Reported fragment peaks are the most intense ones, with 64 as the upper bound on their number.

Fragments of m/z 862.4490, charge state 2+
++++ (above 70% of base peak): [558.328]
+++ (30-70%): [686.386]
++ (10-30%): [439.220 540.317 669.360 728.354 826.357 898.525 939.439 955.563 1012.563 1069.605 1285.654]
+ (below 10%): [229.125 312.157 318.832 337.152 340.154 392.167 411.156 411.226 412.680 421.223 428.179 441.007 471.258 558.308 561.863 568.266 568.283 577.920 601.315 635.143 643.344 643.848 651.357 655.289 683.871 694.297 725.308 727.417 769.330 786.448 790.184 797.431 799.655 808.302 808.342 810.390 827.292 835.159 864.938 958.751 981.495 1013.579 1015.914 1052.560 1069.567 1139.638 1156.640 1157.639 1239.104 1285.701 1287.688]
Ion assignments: nothing assigned
Match: not identified
Observed mass: 1722.883 Da

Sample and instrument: The protease used was trypsin.